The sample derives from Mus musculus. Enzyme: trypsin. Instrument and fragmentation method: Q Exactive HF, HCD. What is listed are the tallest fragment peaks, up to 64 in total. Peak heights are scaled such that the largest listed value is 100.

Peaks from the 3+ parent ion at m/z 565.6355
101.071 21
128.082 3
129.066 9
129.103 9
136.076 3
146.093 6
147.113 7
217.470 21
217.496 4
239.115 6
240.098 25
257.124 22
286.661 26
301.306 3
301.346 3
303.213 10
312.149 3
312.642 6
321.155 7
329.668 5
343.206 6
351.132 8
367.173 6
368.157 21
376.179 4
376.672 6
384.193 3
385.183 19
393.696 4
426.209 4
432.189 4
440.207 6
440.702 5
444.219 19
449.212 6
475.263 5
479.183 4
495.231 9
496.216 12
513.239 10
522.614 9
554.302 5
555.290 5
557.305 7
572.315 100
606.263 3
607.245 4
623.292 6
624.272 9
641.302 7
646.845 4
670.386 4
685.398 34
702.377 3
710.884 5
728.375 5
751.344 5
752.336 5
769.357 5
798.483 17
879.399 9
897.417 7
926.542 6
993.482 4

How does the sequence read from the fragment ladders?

Precursor m/z = 565.6355, charge = 3+, neutral mass = 1693.885 Da.

y ladder (C-terminus first), start = water + proton (19.018):
y1 147.113: +128.095 = K
y2 303.213: +156.100 = R
y4 475.263: +172.050 = a gap consistent with D + G
y5 572.315: +97.052 = P
y6 685.398: +113.083 = L/I
y7 798.483: +113.085 = L/I
y8 926.542: +128.059 = Q
MH+ - last y ion: 768.35 = a gap, not read here

b ladder, starting at 1.007 for a proton, read from the N-terminus:
b2 257.124: +256.117 = maybe Q + Q
b3 385.183: +128.059 = Q
b4 513.239: +128.056 = Q
b5 641.302: +128.063 = Q
b6 769.357: +128.055 = Q
b7 897.417: +128.060 = Q

From these steps alone: [256.117 Da]QQQQQLLP[172.050 Da]RK. L is written for L/I.

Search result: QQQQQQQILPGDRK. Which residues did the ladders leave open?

256.117 Da is QQ, whose residues add up to 256.117.
172.050 Da is GD, whose residues add up to 172.048.
Its calculated mass is 1693.886 Da, and the precursor gives 1693.885.

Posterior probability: 0.99
Explained peaks:
ion	m/z
a1	101.071
y1-18	129.103
y1	147.113
b2-18	239.115
b2-17	240.098
b2	257.124
y5^2	286.661
y2	303.213
y6^2	343.206
b3-18	367.173
b3-17	368.157
b3	385.183
int. PGDR	426.209
y4	475.263
b4-18	495.231
b4-17	496.216
b4	513.239
y5-18	554.302
y5-17	555.290
y5	572.315
b5-18	623.292
b5-17	624.272
b5	641.302
y6	685.398
y12-18^2	710.884
b6-18	751.344
b6-17	752.336
b6	769.357
y7	798.483
b7-18	879.399
b7	897.417
y8	926.542
b8-17	993.482